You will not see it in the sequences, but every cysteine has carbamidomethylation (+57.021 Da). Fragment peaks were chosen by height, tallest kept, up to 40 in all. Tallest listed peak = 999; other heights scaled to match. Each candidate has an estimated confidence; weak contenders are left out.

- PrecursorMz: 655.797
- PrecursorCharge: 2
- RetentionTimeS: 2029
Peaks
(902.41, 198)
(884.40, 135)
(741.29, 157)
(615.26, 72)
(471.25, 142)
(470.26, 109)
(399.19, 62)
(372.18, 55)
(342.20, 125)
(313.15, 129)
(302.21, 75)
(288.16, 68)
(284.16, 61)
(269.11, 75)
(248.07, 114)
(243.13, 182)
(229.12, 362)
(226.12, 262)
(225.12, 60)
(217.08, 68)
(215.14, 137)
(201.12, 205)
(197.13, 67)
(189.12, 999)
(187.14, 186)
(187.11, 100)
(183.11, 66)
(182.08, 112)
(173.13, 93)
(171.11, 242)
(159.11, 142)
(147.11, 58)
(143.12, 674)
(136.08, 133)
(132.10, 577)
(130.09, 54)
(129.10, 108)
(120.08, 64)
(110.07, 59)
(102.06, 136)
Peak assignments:
- 102.06: immonium E
- 136.08: immonium Y
- 182.08: y1
- 201.12: a2
- 229.12: b2
- 269.11: y2
- 342.20: b3
- 471.25: b4
- 741.29: y6
Rank 1: VEIEVPQSCSY, 0.99
Modifications: only the fixed ones | Chemical formula: C56H87N13O21S | Monoisotopic mass: 1309.5860 Da | Intensity explained: 22% | Cleavages seen: 6 of 10 | Peptide ends: one end was not made by the enzyme | Order not fixed by the main ion series: V1-E2, P6-C9

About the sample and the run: Taxon: Salmo salar. Sample details: material: blood serum. Proteolysis was carried out with trypsin. Instrument = Q Exactive; fragmentation = HCD.